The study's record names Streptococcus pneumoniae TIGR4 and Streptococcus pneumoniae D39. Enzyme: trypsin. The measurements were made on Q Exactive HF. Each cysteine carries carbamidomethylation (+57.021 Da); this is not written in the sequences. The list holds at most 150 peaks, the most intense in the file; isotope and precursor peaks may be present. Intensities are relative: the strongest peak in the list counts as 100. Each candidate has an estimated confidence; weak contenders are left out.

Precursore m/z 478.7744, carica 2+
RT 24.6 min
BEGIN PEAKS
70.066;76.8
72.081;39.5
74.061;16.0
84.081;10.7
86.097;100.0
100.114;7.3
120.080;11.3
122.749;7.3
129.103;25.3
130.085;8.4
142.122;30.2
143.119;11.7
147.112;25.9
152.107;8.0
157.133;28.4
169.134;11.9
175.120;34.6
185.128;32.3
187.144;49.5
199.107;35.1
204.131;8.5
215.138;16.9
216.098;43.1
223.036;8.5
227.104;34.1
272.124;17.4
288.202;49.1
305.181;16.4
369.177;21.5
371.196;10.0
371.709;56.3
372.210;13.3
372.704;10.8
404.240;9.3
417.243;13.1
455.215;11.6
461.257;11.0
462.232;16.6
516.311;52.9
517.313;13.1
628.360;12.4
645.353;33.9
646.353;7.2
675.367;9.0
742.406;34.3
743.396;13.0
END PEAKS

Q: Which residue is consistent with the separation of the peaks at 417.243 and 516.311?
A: Observed difference: 99.068. Matching residue: valine (V). Residue mass: 99.068.

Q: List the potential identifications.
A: {"LTPEVEIR": 0.99}

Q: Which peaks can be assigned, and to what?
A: immonium L/I 86.097, immonium P 70.066, y6++ 371.709, y4 516.311, a2 187.144, y2 288.202, immonium V 72.081, internal TP 199.107, y1 175.120, y6 742.406, internal PE 227.104, y5 645.353, b2 215.138, immonium T 74.061, y6++ isotope 372.210, y4 isotope 517.313, y3 417.243, internal PEVE 455.215, y5 isotope 646.353

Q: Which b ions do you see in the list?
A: b2.

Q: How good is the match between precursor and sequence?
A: Calculation gives m/z 478.7742, hence an error of +0.4 ppm.

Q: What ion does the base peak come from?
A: The peak at m/z 86.097 is immonium L/I: the immonium ion of leucine or isoleucine.

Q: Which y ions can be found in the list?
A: y1, y2, y3, y4, y5 and y6.